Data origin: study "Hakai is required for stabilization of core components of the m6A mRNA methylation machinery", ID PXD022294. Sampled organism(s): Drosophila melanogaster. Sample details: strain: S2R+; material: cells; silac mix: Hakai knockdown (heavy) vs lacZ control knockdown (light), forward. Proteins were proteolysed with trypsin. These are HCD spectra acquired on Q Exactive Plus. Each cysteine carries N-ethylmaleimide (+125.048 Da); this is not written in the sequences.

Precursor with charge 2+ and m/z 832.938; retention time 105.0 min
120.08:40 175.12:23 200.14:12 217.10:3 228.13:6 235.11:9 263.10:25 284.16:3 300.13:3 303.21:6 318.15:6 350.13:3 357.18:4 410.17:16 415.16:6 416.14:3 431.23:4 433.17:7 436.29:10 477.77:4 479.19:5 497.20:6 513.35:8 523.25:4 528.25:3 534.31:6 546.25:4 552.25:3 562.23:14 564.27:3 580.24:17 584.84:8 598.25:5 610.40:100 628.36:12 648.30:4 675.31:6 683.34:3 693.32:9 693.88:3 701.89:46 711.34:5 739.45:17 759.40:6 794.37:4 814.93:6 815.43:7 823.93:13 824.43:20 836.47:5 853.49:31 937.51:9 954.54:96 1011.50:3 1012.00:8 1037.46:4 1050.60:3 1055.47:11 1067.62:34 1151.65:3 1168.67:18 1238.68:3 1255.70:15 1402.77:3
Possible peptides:
1. FDFSTITNEPPLKR 99%
Monoisotopic mass: 1663.8570 Da; Bonds covered: 12 of 13; From protein: Inositol-3-phosphate synthase (Inos, O97477)
Peak annotations: 175.12 [y1], 303.21 [y2], 513.35 [y4], 610.40 [y5], 739.45 [y6], 853.49 [y7], 954.54 [y8], 477.77 [y8++], 1067.62 [y9], 534.31 [y9++], 1168.67 [y10], 584.84 [y10++], 1255.70 [y11], 628.36 [y11++], 1402.77 [y12], 701.89 [y12++], 759.40 [y13++], 263.10 [b2], 410.17 [b3], 497.20 [b4], 598.25 [b5], 711.34 [b6], 1055.47 [b9], 836.47 [y7-NH3], 937.51 [y8-NH3], 1050.60 [y9-NH3], 1151.65 [y10-NH3], 1238.68 [y11-NH3], 479.19 [b4-H2O], 580.24 [b5-H2O], 693.32 [b6-H2O], 794.37 [b7-H2O], 1037.46 [b9-H2O], 235.11 [a2], 683.34 [a6], 823.93 [precursor-H2O++], 824.43 [precursor-NH3++], 350.13 [internal DFS], 436.29 [internal PPLK], 120.08 [imm F]